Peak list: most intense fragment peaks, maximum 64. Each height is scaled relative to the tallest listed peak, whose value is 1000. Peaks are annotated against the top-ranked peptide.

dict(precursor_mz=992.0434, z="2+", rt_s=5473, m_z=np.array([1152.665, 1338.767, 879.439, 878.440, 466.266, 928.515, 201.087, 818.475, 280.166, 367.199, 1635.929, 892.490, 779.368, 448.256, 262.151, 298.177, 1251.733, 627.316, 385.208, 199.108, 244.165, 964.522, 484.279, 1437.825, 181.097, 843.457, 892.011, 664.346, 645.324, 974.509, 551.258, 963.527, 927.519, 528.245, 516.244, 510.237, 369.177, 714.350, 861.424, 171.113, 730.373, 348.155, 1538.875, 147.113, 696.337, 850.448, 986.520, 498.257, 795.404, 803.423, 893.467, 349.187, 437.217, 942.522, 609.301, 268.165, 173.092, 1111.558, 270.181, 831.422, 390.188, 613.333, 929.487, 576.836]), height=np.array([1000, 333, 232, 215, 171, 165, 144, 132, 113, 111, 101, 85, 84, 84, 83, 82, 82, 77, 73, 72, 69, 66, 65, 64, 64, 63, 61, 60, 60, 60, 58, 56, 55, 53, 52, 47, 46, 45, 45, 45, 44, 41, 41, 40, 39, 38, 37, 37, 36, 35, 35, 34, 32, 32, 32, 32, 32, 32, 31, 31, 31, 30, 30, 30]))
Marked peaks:
mz,ion
147.113,y1
244.165,y2
730.373,y7
843.457,y8
942.522,y9
1152.665,y11
576.836,y11^2
1251.733,y12
1338.767,y13
1437.825,y14
1538.875,y15
1635.929,y16
818.475,y16^2
892.011,y17^2
927.519,y18^2
201.087,b2
348.155,b3
645.324,b6
831.422,b8
528.245,b5-H2O
627.316,b6-H2O
714.350,b7-H2O
173.092,a2
171.113,internal-PT-CO
181.097,internal-PT-H2O
199.108,internal-PT
280.166,internal-PTV-H2O
298.177,internal-PTV
385.208,internal-PTVS
484.279,internal-PTVSV
Likeliest peptide: EAFPTVSVPLVLAEATNPK
Confidence: almost certain
PTMs: none
Calculated monoisotopic mass: 1982.0724 Da
Precursor mass error: -0.1 ppm
Bond coverage: 13 of 18
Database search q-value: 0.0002
Species: Pristionchus pacificus
Order not shown by the fragments: P9-L10, A13-N17

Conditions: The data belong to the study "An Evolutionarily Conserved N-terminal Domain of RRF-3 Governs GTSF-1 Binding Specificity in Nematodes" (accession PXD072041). The study covers Caenorhabditis briggsae and Pristionchus pacificus. The study tests whether the nematode GTSF-1 binds the RNA-dependent RNA polymerase RRF-3, rather than PIWI, across nematode species, and maps the binding domain. Immunoprecipitation with mass spectrometry of GTSF-1 from gravid adult lysates of C. briggsae and P. pacificus was compared with rabbit IgG control pull-downs or gtsf-1 deletion animals, with 4 biological replicates. Recorded for this sample: material: whole animals (gravid adults); genotype: wild type; treatment: IgG control (rabbit IgG); time: adult; extract: immunoprecipitation. The protein sample was treated with trypsin for digestion. Instrument: Q Exactive Plus (fragmentation by HCD).